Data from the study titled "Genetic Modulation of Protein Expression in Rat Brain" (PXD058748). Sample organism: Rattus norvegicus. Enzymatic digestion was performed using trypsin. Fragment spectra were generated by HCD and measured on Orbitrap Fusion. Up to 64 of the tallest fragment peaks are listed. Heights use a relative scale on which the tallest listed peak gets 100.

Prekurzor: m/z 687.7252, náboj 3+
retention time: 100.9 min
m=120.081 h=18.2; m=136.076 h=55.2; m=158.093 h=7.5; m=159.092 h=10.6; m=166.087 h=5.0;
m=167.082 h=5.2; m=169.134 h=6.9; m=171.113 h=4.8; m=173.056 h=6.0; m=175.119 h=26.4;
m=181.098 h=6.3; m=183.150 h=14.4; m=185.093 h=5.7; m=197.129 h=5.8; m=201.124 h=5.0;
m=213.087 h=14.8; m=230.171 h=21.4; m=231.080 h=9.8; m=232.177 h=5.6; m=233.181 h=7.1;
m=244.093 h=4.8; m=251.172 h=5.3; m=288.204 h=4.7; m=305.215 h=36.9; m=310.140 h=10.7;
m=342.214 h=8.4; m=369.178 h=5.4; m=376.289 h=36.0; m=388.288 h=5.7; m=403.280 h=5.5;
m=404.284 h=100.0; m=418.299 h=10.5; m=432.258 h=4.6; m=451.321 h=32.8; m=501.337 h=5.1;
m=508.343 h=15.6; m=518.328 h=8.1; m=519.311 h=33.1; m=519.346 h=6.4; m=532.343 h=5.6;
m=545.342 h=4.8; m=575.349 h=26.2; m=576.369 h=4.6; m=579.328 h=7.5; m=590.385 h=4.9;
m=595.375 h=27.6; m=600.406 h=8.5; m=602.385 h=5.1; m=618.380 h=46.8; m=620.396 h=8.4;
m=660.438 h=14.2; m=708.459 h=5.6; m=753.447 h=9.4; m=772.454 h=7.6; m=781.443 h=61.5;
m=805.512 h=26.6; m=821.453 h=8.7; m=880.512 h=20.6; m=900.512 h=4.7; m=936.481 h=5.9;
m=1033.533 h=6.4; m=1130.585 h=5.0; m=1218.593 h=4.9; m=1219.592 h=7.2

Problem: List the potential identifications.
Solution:
* [+304.2071]-VDVYVM[+15.9949]TQPLSGK[+304.2071] (prob. 99%)

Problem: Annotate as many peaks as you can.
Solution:
immonium Y	136.076
LS internal	201.124
tag ion	305.215
a1	376.289
b1	404.284
y1	451.321
y2	508.343
b2	519.311
a3	590.385
y3	595.375
b3	618.380
y4	708.459
a4	753.447
b4	781.443
y5	805.512
b5	880.512

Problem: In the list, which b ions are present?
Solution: b1, b2, b3, b4 and b5.

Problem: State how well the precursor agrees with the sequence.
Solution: The computed m/z is 687.7230; the error is therefore +3.1 ppm.

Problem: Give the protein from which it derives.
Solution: Membrane-associated phosphatidylinositol transfer protein 1 (Pitpnm1, Q5U2N3), residues 952 to 964.

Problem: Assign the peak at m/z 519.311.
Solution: m/z 519.311 is labelled b2, which refers to the first 2 residues (VD), charge 1+.